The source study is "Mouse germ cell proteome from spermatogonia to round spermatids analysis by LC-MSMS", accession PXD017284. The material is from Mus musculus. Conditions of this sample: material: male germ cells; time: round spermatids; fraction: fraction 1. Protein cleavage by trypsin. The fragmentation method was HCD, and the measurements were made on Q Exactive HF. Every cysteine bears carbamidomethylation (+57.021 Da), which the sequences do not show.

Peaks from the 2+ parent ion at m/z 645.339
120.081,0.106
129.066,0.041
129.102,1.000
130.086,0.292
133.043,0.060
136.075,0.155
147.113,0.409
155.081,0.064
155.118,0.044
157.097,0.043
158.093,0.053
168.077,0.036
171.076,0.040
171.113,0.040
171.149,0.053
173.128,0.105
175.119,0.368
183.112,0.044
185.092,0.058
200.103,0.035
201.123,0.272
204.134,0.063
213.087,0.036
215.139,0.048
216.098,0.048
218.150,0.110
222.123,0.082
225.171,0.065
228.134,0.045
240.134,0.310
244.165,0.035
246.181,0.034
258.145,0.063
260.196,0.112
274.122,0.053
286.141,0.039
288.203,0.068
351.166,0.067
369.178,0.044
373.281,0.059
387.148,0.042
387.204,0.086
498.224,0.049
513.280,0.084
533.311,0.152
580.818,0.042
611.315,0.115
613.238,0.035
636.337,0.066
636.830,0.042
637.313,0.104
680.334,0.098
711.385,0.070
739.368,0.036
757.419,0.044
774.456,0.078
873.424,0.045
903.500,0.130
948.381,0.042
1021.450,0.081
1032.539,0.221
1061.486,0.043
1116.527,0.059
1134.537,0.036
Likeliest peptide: EKEEQICLLK (prob. 0.99)
PTMs: only the fixed ones; Chemical formula: C55H96N14O19S; Theoretical neutral mass: 1288.6697 Da; Intensity explained: 51%; Backbone bonds with an ion: 8 of 9; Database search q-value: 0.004; Protein match: Golgin subfamily A member 4 (Golga4, Q91VW5); Location: 1491-1500; Precursor neutral mass: 1288.663 Da
Interpreted peaks: 129.102 = y1-18, 130.086 = y1-17, 133.043 = Imm-C(cam), 147.113 = y1, 240.134 = b2-18, 258.145 = b2, 260.196 = y2, 369.178 = b3-18, 373.281 = y3, 387.148 = internal EEQ, 387.204 = internal ICL, 498.224 = b4-18, 533.311 = y4, 580.818 = y9^2, 636.337 = parent-18^2, 636.830 = parent-17^2, 739.368 = b6-18, 774.456 = y6, 903.500 = y7, 1032.539 = y8